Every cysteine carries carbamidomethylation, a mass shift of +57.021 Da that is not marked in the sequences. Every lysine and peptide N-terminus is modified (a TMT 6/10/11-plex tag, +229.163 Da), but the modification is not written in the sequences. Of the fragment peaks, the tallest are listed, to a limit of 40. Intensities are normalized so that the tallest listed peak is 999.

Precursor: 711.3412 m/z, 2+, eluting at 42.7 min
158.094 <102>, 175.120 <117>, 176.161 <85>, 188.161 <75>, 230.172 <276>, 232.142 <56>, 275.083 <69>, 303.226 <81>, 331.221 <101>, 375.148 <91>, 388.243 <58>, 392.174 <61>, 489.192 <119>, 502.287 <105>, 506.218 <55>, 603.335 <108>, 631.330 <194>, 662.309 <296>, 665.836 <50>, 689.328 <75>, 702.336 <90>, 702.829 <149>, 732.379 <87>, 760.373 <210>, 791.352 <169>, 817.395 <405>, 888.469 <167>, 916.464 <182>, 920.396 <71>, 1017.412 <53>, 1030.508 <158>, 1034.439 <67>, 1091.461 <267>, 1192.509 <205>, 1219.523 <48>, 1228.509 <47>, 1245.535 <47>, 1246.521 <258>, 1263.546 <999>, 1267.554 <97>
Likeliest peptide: TGNEEGVNCGR, probability 0.99
Modified residues: only the fixed ones
Elemental formula: C52[13C]4H93N18[15N]O22S
Calculated mass: 1420.6568 Da
Mass error: +7.8 ppm
Share of listed intensity explained: 67%
Bond coverage: 10 of 10
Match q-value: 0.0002
Protein: Reductive dehalogenase (Dhaf_0711, B8FVY9)
Location: 411-421
Organism: Desulfitobacterium hafniense
Neutral mass: 1420.668 Da
Residues whose order the peaks leave open: none
Peak labels: 175.12 -> y1 +R, 232.14 -> y2 +G, 392.17 -> y3 +C, 506.22 -> y4 +N, 662.31 -> y6 +GV, 791.35 -> y7 +E, 920.40 -> y8 +E, 1034.44 -> y9 +N, 1091.46 -> y10 +G, 331.22 -> b1 +T, 388.24 -> b2 +G, 502.29 -> b3 +N, 631.33 -> b4 +E, 760.37 -> b5 +E, 817.40 -> b6 +G, 916.46 -> b7 +V, 1030.51 -> b8 +N, 158.09 -> y1-NH3, 375.15 -> y3-NH3, 489.19 -> y4-NH3, 1017.41 -> y9-NH3, 303.23 -> a1, 603.34 -> a4, 732.38 -> a5, 888.47 -> a7, 702.34 -> p-H2O 2+, 702.83 -> p-NH3 2+, 275.08 -> internal NC, 230.17 -> whole tag

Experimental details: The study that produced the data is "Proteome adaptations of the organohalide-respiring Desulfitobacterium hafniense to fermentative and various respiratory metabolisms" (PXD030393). Biological source: Desulfitobacterium hafniense DCB-2. Cell pellets sonicated, SDS-solubilised, FASP digestion with Lys-C/trypsin, TMT10plex labelling, pooled, OFF-Gel fractionation into 12 fractions; nano RP C18 LC on Orbitrap Fusion Lumos, top-speed DDA with HCD. The sample: strain: DCB-2; material: cells; extract: OFF-Gel peptide fraction; fraction: 02. The proteins were cleaved with trypsin. Spectra were acquired by HCD fragmentation; the instrument was Orbitrap Fusion Lumos.